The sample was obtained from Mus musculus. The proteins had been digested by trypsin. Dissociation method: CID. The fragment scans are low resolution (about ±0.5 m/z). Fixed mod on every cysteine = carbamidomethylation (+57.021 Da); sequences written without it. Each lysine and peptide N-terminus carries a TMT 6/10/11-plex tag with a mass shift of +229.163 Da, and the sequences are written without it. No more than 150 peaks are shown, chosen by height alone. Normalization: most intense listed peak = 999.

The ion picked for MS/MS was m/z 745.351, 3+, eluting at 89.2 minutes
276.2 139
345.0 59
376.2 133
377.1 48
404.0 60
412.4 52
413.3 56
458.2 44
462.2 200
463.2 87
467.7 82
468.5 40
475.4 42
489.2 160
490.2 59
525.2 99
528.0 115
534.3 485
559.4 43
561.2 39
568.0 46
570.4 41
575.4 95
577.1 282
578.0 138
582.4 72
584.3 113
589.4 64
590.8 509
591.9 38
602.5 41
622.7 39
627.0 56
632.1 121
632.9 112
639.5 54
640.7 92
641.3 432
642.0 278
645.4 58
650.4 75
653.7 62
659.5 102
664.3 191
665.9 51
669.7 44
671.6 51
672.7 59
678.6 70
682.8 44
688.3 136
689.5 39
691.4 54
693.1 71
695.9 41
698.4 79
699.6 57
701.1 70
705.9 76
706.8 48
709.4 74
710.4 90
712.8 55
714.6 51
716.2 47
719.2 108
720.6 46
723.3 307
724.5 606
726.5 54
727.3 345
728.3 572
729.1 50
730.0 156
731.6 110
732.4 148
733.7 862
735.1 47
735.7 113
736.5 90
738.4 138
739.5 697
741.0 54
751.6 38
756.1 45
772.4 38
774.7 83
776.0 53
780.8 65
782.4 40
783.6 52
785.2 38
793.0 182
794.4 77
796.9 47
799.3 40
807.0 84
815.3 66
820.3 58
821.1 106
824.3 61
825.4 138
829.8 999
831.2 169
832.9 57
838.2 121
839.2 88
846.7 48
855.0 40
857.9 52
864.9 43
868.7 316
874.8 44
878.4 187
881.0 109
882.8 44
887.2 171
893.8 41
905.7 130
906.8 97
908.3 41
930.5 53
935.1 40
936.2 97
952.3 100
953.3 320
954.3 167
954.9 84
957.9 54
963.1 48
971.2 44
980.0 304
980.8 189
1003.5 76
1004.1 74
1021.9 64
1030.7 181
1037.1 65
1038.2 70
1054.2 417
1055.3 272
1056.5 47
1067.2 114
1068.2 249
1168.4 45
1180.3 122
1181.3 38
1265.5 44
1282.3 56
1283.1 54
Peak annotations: 276.2 = y2; 462.2 = y3; 577.1 = y4; 724.5 = y5; 838.2 = y6; 953.3 = y7; 1054.2 = y8; 528.0 = y8^2+; 584.3 = y9^2+; 642.0 = y10^2+; 723.3 = b4; 824.3 = b5; 952.3 = b6; 1067.2 = b7; 534.3 = b7^2+; 1180.3 = b8; 590.8 = b8^2+; 641.3 = b9^2+; 829.8 = b12^2+; 887.2 = b13^2+; 980.0 = b14^2+; 1030.7 = b15^2+; 936.2 = y7-17; 739.5 = p-18^3+; 578.0 = y4 M+1; 954.3 = y7 M+1; 1055.3 = y8 M+1; 1181.3 = b8 M+1
Peptide matches:
- ICGYTQDLTDNFDWTR 0.99
Modifications: only the fixed ones
Formula: C95[13C]4H145N24[15N]O32S
Calculated mass: 2233.0313 Da
Matched intensity: 42%
Taxon: Mus musculus
Stretches of unproven order: I1-Y4